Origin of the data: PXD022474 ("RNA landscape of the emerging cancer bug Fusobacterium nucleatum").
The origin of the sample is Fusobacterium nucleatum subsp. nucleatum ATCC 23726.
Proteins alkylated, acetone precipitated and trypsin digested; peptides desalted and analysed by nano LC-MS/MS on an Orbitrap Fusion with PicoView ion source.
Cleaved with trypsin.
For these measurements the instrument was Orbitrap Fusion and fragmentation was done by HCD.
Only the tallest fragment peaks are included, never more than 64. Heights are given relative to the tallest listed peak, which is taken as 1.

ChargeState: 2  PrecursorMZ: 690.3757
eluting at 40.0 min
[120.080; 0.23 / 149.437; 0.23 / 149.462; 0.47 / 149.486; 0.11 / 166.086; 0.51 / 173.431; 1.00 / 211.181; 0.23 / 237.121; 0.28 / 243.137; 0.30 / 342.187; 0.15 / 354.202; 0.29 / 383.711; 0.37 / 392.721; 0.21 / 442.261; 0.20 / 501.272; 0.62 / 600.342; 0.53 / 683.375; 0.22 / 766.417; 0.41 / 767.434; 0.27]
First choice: [Delta:H(2)C(2)]-LVDFVTTVLEAF
Confidence: 40%
Measured neutral mass: 1378.737 Da
Assignments: 120.08: Imm-F; 166.09: y1; 211.18: a2; 237.12: y2; 354.20: b3; 501.27: b4; 600.34: b5; 683.38: b6-H2O